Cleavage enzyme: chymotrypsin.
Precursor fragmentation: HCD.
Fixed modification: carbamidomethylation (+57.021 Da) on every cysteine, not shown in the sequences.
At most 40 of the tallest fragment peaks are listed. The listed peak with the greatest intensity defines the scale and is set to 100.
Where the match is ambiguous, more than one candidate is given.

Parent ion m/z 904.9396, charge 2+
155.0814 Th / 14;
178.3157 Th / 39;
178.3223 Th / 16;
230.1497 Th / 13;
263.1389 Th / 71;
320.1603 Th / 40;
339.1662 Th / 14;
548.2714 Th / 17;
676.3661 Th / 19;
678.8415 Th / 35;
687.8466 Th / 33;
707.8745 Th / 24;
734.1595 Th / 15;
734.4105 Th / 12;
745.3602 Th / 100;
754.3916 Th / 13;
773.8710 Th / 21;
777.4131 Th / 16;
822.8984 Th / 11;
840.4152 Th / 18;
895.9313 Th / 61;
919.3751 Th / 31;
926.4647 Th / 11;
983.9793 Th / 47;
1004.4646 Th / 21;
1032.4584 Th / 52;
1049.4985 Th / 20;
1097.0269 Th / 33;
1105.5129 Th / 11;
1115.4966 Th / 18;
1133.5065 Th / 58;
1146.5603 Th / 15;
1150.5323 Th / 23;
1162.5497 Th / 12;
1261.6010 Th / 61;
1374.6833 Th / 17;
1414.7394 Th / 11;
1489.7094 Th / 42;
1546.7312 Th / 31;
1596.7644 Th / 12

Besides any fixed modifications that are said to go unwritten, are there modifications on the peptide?
No, none to report.

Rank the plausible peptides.
EGDRLCGMLTKLDGPF (confidence 99%)

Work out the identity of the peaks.
y2 = 263.1389, y3 = 320.1603, y5 = 548.2714, y6 = 676.3661, y7 = 777.4131, y13^2 = 754.3916, y15^2 = 840.4152, b8 = 919.3751, b9 = 1032.4584, b10 = 1133.5065, b11 = 1261.6010, b12 = 1374.6833, b12^2 = 687.8466, b13 = 1489.7094, b13^2 = 745.3602, b14 = 1546.7312, b14^2 = 773.8710, b10-18 = 1115.4966, b12-18^2 = 678.8415, a9 = 1004.4646, a10 = 1105.5129, prec-18^2 = 895.9313, int(GP) = 155.0814, int(TK) = 230.1497